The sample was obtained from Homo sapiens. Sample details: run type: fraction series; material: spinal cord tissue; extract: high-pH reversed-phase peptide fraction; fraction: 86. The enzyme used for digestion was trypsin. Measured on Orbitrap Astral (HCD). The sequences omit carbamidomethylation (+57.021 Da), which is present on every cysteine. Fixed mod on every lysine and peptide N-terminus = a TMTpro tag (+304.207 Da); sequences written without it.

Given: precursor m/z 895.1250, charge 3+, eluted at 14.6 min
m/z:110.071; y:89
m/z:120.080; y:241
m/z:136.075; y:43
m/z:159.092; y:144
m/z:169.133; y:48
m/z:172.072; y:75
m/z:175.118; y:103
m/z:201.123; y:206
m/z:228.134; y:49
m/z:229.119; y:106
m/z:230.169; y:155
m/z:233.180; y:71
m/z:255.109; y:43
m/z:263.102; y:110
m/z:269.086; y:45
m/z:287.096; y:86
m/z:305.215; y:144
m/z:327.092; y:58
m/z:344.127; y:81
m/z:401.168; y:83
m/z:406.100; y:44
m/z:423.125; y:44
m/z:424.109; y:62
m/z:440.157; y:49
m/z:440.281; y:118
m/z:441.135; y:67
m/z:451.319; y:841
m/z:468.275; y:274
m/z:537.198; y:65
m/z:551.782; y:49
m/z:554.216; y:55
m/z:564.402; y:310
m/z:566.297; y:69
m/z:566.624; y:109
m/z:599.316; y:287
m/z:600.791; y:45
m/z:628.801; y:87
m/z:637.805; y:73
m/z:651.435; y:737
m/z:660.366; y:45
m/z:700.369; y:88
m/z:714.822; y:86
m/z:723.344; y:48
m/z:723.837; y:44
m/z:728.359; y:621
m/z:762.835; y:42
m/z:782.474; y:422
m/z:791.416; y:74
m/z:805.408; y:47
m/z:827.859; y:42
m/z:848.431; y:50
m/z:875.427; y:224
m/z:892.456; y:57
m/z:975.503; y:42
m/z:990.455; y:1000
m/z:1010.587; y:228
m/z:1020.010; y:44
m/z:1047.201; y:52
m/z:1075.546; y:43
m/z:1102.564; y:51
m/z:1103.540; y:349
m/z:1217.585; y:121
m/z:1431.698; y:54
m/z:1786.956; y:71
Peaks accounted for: y1 at 451.32; y2 at 564.40; y3 at 651.44; y4 at 782.47; y6 at 1010.59; b1 at 468.28; b2 at 599.32; b3 at 728.36; b4 at 875.43; b5 at 990.46; b6 at 1103.54; b7 at 1217.59; a1 at 440.28; a3 at 700.37; a6 at 1075.55; int. NG at 172.07; int. SL at 201.12; int. LN at 228.13; int. DL at 229.12; int. FD at 263.10; int. NGD at 287.10; int. GDID at 401.17; immonium F at 120.08; immonium Y at 136.08; cleaved tag at 305.22
Call: YMEFDLNGNGDIDIMSLK (99%)
PTMs: only the fixed ones
Formula: C106[13C]14H189N23[15N]4O37S2
Calculated mass: 2682.3530 Da
Precursor error: +0.1 ppm
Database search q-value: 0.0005
Precursor neutral mass: 2682.353 Da
Order not shown by the fragments: G8-I12, D13-I14